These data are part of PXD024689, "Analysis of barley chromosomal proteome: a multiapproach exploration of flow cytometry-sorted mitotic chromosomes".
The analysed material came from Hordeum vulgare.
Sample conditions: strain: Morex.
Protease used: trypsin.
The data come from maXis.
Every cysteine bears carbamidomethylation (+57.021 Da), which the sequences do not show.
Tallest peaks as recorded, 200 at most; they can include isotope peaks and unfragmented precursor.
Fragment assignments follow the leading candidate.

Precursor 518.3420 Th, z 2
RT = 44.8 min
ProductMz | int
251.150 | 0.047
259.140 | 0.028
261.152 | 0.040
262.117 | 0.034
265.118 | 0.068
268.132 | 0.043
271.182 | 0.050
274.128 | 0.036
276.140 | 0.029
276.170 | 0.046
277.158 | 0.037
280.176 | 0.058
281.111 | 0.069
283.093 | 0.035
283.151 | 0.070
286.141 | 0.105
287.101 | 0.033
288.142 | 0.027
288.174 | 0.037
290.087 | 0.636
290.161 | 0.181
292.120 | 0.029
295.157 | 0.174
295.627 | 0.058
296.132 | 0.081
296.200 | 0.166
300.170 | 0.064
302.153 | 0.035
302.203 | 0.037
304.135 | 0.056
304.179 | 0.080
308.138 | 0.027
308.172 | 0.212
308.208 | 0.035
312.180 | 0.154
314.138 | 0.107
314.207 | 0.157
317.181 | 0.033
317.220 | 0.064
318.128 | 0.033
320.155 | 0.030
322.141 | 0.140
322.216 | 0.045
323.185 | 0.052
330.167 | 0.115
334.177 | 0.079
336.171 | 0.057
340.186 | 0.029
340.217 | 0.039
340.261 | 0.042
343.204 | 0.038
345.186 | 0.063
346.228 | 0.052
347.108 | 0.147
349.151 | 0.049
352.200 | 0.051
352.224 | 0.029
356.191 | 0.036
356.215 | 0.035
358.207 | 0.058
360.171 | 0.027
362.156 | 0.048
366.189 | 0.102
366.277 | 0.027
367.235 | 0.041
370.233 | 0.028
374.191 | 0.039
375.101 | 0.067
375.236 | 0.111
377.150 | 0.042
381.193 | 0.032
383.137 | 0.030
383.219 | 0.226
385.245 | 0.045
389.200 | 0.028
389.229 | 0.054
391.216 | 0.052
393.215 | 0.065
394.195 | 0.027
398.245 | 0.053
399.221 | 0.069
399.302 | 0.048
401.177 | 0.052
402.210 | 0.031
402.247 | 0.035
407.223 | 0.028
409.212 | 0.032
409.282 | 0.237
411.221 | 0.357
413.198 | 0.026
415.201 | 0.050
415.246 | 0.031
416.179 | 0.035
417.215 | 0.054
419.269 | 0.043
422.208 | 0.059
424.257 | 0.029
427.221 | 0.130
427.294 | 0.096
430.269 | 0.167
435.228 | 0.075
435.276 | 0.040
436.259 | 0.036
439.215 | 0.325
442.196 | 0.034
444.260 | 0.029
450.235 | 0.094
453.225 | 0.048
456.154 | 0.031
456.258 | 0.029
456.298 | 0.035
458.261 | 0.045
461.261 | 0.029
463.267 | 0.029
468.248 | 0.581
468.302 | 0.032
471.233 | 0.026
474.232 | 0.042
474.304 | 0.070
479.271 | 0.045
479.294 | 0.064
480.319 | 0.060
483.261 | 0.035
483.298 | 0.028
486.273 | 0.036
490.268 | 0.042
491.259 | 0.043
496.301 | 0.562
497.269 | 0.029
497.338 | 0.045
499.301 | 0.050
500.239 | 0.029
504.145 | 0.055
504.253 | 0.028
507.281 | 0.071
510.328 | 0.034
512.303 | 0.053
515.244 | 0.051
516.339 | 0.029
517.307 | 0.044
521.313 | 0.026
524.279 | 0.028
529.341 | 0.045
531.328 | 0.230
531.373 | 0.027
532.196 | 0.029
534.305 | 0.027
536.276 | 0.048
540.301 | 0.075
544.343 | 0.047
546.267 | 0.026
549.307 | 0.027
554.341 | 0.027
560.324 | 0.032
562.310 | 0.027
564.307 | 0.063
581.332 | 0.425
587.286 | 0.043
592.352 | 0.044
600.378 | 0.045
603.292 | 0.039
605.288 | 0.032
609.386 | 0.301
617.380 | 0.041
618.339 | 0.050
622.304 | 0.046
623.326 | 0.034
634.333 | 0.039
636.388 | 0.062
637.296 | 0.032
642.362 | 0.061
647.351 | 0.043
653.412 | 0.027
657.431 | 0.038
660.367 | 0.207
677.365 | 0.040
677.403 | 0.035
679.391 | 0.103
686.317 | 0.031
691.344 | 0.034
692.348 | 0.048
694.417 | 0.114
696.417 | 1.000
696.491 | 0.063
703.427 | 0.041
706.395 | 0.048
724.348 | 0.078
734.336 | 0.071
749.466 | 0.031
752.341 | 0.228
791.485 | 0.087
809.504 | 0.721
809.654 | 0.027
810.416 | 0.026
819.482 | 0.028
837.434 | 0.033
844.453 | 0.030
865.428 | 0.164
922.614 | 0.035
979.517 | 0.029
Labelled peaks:
ion	m/z
y2+ +HR	312.180
y3+ +A	383.219
y4+ +L	496.301
y5+ +I	609.386
y6+ +S	696.417
y7+ +I	809.504
b3+ +LII	340.261
b4+ +S	427.294
y2-NH3+	295.157
y3-NH3+	366.189
y4-NH3+	479.271
y6-NH3+	679.391
y7-H2O+	791.485
b4-H2O+	409.282
int(IIS-H2O)	296.200
int(IIS)	314.207
int(SILA)	385.245
int(ILAH)	435.276
First choice: LIISILAHR
Match confidence: high
Elemental formula: C48H86N14O11
Calculated mass: 1034.6600 Da
Precursor mass error: +9.1 ppm
Cleavages seen: 6 of 8
Order not fixed by the main ion series: H8-R9